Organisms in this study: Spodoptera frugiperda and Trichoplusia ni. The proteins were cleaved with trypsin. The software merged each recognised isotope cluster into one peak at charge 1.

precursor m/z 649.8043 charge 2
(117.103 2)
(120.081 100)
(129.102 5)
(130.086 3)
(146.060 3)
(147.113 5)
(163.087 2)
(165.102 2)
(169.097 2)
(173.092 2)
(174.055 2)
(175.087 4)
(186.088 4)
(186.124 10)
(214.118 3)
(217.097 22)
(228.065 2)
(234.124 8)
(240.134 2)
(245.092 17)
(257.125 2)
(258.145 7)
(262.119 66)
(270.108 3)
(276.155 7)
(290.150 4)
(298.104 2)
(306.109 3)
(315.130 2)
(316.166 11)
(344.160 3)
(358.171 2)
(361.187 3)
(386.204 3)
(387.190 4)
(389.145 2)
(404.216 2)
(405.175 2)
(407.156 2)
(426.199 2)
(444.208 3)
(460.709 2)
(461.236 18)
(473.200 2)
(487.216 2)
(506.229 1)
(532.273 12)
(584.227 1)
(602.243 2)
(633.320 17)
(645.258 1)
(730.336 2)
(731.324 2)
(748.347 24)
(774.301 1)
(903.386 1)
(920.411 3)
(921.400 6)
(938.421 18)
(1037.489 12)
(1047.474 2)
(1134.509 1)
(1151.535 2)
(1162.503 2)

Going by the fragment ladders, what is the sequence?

Since the precursor at m/z 649.8043 has charge 2+, its neutral mass is 1297.594 Da.

y ions in order from the C-terminus, measured from water plus a proton (19.018):
y1 147.113: +128.095 = K
y2 276.155: +129.042 = E
y3 404.216: +128.061 = Q
y4 461.236: +57.020 = G
y5 532.273: +71.037 = A
y6 633.320: +101.047 = T
y7 748.347: +115.027 = D
y8 938.421: +190.074 = W(+3.99)
y9 1037.489: +99.068 = V
y10 1151.535: +114.046 = N
From the final y ion to the full peptide (MH+): 147.07 = F

b ions: N-terminus first, starting mass one proton (1.007):
b2 262.119: +261.112 = tentatively F + N, order unknown
b3 361.187: +99.068 = V

FNVW[+3.9949]DTAGQEK is the matched peptide, and its calculated mass is 1297.594 Da.

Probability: 90%
Fragment annotation: 120.081: immonium F, 129.102: y(1)-H2O, 130.086: y(1)-NH3, 147.113: y(1), 173.092: internal-TA, 186.088: internal-GQ, 186.124: internal-NV-CO, 214.118: internal-NV, 234.124: a(2), 245.092: b(2)-NH3, 257.125: internal-AGQ, 258.145: y(2)-H2O, 262.119: b(2), 276.155: y(2), 290.150: internal-VW[+3.9949], 306.109: internal-W[+3.9949]D, 315.130: internal-GQE, 344.160: b(3)-NH3, 358.171: internal-TAGQ, 361.187: b(3), 386.204: y(3)-H2O, 387.190: y(3)-NH3, 389.145: internal-W[+3.9949]DT-H2O, 404.216: y(3), 405.175: internal-VW[+3.9949]D, 407.156: internal-W[+3.9949]DT, 444.208: y(4)-NH3, 460.709: y(8)-H2O++, 461.236: y(4), 532.273: y(5), 633.320: y(6), 730.336: y(7)-H2O, 731.324: y(7)-NH3, 748.347: y(7), 920.411: y(8)-H2O, 921.400: y(8)-NH3, 938.421: y(8), 1037.489: y(9), 1134.509: y(10)-NH3, 1151.535: y(10)